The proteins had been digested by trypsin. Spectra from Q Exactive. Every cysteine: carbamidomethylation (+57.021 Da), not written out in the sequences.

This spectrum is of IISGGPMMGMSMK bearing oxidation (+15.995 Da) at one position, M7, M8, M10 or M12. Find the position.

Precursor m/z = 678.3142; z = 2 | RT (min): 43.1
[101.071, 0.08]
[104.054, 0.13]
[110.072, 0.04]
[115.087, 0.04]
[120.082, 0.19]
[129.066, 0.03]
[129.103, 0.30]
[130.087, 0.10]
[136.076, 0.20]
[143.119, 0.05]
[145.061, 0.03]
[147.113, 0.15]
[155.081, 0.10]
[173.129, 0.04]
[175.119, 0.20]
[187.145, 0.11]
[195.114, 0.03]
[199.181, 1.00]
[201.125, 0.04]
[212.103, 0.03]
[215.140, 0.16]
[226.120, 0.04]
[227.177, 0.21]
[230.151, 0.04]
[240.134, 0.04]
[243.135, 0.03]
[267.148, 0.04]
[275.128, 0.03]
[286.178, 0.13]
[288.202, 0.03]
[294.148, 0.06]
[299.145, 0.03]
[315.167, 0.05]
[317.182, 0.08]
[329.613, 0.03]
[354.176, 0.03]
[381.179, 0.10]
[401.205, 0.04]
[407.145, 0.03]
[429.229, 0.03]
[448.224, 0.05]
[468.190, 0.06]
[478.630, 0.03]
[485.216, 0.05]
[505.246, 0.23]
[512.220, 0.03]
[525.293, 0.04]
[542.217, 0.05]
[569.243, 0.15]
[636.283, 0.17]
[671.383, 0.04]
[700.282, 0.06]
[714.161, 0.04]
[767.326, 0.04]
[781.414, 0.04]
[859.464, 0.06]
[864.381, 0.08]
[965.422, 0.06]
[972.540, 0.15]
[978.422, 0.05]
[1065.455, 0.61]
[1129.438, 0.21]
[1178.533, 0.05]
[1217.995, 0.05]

The peptide is IISGGPMMGMSM[Oxidation]K; the site is M12. With the modification on M12 there is a fit to y2 at 294.148 and y3 at 381.179; with it on M10 there is not. y2 at 294.148, y3 at 381.179 and y5 at 569.243 will fit M12 but will not fit M8. Take y3 at 381.179, y5 at 569.243 and y6 at 700.282: this evidence fits M12 and not M7.

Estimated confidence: 0.99
Peaks accounted for:
- 104.05: M immonium
- 129.10: y1-H2O
- 130.09: y1-NH3
- 147.11: y1
- 199.18: a2
- 212.10: GGP internal
- 227.18: b2
- 230.15: y2-CH4SO
- 294.15: y2
- 315.17: ISGG internal
- 317.18: y3-CH4SO
- 381.18: y3
- 448.22: y4-CH4SO
- 505.25: y5-CH4SO
- 512.22: y4
- 569.24: y5
- 636.28: y6-CH4SO
- 700.28: y6
- 767.33: y7-CH4SO
- 864.38: y8-CH4SO
- 978.42: y10-CH4SO
- 1065.46: y11-CH4SO
- 1178.53: y12-CH4SO